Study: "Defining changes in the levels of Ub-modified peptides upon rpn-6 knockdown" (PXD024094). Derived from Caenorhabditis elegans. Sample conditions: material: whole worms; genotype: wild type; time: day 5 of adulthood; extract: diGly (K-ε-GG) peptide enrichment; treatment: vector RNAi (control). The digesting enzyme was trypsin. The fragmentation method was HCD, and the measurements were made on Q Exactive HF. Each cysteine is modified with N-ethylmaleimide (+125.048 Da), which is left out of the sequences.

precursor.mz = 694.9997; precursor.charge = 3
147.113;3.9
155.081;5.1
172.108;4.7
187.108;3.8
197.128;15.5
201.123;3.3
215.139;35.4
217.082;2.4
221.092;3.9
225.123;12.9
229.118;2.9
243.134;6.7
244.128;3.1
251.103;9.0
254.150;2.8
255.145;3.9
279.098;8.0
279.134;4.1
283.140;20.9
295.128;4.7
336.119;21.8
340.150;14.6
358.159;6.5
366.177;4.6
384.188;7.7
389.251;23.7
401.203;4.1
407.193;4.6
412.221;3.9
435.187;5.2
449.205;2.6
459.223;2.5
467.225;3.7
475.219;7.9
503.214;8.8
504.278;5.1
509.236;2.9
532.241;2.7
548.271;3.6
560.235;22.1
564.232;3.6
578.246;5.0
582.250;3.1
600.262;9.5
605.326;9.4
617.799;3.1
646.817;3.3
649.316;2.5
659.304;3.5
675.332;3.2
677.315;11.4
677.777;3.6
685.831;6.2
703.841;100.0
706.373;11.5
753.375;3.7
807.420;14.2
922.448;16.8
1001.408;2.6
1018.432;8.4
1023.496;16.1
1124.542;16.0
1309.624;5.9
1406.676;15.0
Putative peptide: ELDYGVPGQTTDTTTDK[GG]K
Estimated confidence: confident, 99%
Mods: a diglycine remnant of ubiquitin on K17
Calculated mass: 2081.9753 Da
Mass error: +0.9 ppm
Share of listed intensity explained: 84%
Bonds covered: 14 of 17
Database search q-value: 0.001
Protein match: Nucleolar protein 16 (CELE_F49E2.5, A0A4V0IKJ7)
Location: 1065-1082
Organism: Caenorhabditis elegans
Termini: one end was not made by the enzyme
Residues whose order the peaks leave open: E1-L2, Y4-G5, G8-Q9
Fragment ions: y1 147.113; internal PG 155.081; internal VP 197.128; internal LD-CO 201.123; a2 215.139; internal TD 217.082; internal YG 221.092; b2-H2O 225.123; internal LD 229.118; b2 243.134; y3-NH3^2 244.128; internal DY-CO 251.103; internal GVP 254.150; internal DY 279.098; internal PGQ 283.140; internal DYG 336.119; b3-H2O 340.150; b3 358.159; internal PGQT 384.188; y2 389.251; internal DYGV 435.187; internal LDYG 449.205; internal TDK[GG] 459.223; b4-H2O 503.214; y3 504.278; b5-H2O 560.235; b5 578.246; internal PGQTTD 600.262; y4 605.326; y10-H2O^2 617.799; a6 649.316; b6-H2O 659.304; b6 677.315; y12^2 703.841; y5 706.373; y13^2 753.375; y6 807.420; y7 922.448; y8 1023.496; y9 1124.542; y11 1309.624; y12 1406.676